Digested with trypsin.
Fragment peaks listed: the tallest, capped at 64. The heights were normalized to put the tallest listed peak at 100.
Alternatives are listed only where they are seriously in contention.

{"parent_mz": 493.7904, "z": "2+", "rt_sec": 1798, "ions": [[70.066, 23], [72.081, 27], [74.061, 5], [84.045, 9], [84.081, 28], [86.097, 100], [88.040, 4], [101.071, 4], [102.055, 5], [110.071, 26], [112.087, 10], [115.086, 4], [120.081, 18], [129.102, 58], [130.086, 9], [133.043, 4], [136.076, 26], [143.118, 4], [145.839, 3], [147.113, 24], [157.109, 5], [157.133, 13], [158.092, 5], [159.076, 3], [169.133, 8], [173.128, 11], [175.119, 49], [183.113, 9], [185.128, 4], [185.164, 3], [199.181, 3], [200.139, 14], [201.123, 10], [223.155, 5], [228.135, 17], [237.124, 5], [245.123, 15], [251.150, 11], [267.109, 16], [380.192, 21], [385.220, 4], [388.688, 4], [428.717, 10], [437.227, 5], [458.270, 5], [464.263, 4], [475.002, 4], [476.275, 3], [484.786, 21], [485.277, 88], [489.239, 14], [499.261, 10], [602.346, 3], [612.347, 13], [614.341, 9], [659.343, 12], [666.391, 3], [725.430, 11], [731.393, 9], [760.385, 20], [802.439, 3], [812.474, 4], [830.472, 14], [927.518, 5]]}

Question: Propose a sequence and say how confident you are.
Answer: RVENILSR
P(correct): 0.99

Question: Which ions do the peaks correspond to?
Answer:
175.119,y1
830.472,y7
385.220,b3
499.261,b4
612.347,b5
725.430,b6
157.109,y1-H2O
158.092,y1-NH3
245.123,y2-NH3
484.786,p-H2O++
485.277,p-NH3++
173.128,int. LS-CO
183.113,int. LS-H2O
200.139,int. NI-CO
201.123,int. LS
228.135,int. NI
72.081,immonium V
84.045,immonium E-H2O
86.097,immonium L/I
102.055,immonium E
112.087,immonium R-NH3

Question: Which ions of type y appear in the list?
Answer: y1 and y7.